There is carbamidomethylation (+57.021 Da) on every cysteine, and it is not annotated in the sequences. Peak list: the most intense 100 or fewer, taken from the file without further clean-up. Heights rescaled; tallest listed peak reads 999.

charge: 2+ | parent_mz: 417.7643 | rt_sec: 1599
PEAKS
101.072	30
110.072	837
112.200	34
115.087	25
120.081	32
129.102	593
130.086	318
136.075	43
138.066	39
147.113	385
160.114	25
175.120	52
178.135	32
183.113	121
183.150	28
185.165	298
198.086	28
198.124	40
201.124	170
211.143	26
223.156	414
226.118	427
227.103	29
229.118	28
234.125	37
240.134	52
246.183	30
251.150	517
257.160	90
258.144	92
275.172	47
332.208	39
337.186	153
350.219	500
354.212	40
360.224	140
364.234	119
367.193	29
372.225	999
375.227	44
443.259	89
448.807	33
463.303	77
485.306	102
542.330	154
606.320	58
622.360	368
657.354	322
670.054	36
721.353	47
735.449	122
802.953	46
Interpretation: VLHIPQK [very high, 99%]
PTMs: none
Molecular formula: C39H67N11O9
Mass error: +2.1 ppm
Intensity explained: 77%
Cleavages seen: 6 of 6
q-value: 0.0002
From protein: Zn-dependent protease (TPE_1903, S5ZP27)
Precursor neutral mass: 833.514 Da
Order not shown by the fragments: none
Ion assignments: y3 at 372.225, imm H at 110.072, y1-18 at 129.102, int LH at 251.150, b3 at 350.219, int PQ at 226.118, int LH-28 at 223.156, y1 at 147.113, y5 at 622.360, y1-17 at 130.086, a2 at 185.165, y6 at 735.449, int LHI at 364.234, y4 at 485.306, y2-17 at 258.144, y2-18 at 257.160, b4 at 463.303, y2 at 275.172, int PQ-28 at 198.124, y3-18 at 354.212, b3-18 at 332.208, imm Q at 101.072, int IP-28 at 183.150, int IP at 211.143

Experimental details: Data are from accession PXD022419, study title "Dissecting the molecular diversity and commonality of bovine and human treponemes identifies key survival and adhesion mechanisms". The sample: organism: Treponema pedis; material: cell pellet. Cleavage enzyme: trypsin. Instrument = Q Exactive.